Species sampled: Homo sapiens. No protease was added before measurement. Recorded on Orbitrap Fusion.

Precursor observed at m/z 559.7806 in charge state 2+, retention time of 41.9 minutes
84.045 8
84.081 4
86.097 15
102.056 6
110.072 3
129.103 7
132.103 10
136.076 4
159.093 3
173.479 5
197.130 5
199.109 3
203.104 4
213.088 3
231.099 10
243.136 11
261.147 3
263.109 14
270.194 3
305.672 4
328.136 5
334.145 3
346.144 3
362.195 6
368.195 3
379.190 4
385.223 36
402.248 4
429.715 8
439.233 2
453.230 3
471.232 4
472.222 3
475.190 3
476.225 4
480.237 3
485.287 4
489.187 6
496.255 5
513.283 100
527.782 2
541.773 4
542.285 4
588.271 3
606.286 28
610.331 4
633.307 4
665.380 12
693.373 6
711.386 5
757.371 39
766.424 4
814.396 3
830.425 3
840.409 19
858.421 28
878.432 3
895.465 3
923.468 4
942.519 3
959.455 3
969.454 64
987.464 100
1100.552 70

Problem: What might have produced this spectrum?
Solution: RLDQPM[Oxidation]TEI
Assignment confidence: 99%
Competing matches: none found

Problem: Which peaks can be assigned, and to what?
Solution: 84.045 -> imm. E-18 | 86.097 -> imm. L/I | 102.056 -> imm. E | 132.103 -> y1 | 203.104 -> TE-28 internal | 213.088 -> TE-18 internal | 231.099 -> TE internal | 243.136 -> y2-18 | 261.147 -> y2 | 270.194 -> b2 | 305.672 -> b5^2+ | 328.136 -> PM[Oxidation]T-18 internal | 346.144 -> PM[Oxidation]T internal | 362.195 -> y3 | 368.195 -> b3-17 | 379.190 -> b6^2+ | 385.223 -> b3 | 429.715 -> b7^2+ | 475.190 -> PM[Oxidation]TE internal | 485.287 -> a4 | 496.255 -> b4-17 | 513.283 -> b4 | 527.782 -> precursor-64^2+ | 542.285 -> y5-64 | 588.271 -> y5-18 | 606.286 -> y5 | 610.331 -> b5 | 693.373 -> b6-64 | 757.371 -> b6 | 830.425 -> a7 | 840.409 -> b7-18 | 858.421 -> b7 | 923.468 -> b8-64 | 969.454 -> b8-18 | 987.464 -> b8